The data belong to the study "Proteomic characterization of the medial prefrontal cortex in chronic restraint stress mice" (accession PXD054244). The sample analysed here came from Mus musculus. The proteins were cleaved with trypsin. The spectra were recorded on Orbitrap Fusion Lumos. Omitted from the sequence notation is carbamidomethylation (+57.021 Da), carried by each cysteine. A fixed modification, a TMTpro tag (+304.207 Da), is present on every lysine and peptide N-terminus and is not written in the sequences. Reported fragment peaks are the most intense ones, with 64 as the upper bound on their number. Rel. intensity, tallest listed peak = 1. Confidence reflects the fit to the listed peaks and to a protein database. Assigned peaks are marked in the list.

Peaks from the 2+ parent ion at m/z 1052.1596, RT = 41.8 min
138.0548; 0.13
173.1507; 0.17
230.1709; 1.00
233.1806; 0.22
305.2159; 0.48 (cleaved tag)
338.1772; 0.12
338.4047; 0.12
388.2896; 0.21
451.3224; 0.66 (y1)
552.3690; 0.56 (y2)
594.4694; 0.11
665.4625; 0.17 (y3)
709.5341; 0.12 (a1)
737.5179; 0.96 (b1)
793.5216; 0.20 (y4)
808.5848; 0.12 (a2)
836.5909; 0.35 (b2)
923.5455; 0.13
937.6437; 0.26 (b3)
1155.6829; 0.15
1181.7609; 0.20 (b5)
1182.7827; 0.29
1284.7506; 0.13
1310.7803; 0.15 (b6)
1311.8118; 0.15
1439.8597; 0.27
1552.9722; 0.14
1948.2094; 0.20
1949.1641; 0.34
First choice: KVTLMEQLTK - very high
PTMs: only the fixed ones | Explained intensity: 52% | Bonds covered: 8 of 9 | Source protein: Glucose 1,6-bisphosphate synthase (Pgm2l1, Q8CAA7) | Position in protein: 467-476 | Measured neutral mass: 2102.305 Da | Order not fixed by the main ion series: L4-M5